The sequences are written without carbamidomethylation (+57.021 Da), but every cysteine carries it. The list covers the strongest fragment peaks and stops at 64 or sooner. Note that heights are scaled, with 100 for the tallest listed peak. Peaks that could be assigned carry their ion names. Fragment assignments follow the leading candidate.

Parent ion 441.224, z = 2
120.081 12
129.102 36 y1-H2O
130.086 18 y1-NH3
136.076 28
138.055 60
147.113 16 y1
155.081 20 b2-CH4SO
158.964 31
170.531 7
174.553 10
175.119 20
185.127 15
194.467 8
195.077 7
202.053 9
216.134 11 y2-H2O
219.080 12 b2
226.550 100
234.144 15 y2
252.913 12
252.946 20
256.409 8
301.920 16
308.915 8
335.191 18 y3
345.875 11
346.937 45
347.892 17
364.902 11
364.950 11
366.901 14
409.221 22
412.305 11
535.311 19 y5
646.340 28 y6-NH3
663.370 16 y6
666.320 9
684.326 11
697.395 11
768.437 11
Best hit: AM[Oxidation]QSLTSK
How sure: 99%
Mods: oxidation on M2
Elemental formula: C35H64N10O14S
Matched intensity: 27%
Cleavages seen: 5 of 7
Neutral mass: 880.433 Da

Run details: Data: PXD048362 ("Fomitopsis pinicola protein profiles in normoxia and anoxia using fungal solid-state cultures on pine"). The sample was prepared from Fomitopsis pinicola. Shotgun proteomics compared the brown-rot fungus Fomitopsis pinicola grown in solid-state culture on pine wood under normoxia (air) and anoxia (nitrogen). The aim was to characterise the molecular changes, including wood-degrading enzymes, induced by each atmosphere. Digestion: trypsin. Instrument used: Orbitrap Exploris 480.